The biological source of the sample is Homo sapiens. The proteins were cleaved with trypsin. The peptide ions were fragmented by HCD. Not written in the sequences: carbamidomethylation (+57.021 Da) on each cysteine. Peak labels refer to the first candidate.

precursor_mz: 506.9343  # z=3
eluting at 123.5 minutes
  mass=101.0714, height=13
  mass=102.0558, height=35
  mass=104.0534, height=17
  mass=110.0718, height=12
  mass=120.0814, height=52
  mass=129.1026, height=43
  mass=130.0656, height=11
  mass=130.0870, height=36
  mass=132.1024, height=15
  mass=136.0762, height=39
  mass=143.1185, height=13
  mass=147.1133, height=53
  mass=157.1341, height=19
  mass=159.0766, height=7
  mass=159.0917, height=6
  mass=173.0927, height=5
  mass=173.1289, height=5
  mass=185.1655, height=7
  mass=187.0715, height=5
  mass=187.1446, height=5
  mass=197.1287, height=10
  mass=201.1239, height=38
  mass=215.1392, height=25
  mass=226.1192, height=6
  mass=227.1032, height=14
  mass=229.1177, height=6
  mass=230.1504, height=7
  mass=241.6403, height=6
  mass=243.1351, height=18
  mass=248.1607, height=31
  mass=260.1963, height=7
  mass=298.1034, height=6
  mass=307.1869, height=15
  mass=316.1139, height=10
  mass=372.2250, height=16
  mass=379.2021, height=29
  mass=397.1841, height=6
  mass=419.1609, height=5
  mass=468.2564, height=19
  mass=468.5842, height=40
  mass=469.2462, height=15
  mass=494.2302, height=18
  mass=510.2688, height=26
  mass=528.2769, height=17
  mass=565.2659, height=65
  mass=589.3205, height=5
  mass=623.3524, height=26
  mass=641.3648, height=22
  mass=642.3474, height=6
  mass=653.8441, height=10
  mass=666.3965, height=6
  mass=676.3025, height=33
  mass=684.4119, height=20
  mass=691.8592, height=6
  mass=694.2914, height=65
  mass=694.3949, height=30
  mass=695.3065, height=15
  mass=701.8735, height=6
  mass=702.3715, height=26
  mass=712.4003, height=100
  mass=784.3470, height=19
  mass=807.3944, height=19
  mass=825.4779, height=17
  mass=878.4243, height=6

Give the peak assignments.
102.0558 a1, 104.0534 imm(M), 129.1026 y1-H2O, 130.0870 y1-NH3, 147.1133 y1, 159.0766 internal AD-CO, 187.0715 internal AD, 215.1392 internal LE-CO, 230.1504 y2-H2O, 243.1351 internal LE, 248.1607 y2, 298.1034 internal EAD-H2O, 316.1139 internal EAD, 379.2021 y3, 397.1841 b3-H2O, 419.1609 internal ADMT, 494.2302 y4, 510.2688 b4-H2O, 528.2769 b4, 565.2659 y5, 623.3524 b5-H2O, 641.3648 b5, 676.3025 y6-H2O, 694.3949 b6-H2O, 712.4003 b6, 807.3944 y7, 825.4779 b7, 878.4243 y8

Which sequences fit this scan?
{"EERILALEADMTK": "confident, 99%"}

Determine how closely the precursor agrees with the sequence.
The calculated m/z is 506.9326, so the error is +3.4 ppm.

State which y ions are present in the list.
y1, y2, y3, y4, y5, y7 and y8.

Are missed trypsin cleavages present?
missed=1; after R3.

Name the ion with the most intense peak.
Peak at m/z 712.4003, assigned b6: the first 6 residues (EERILA), charge 1+.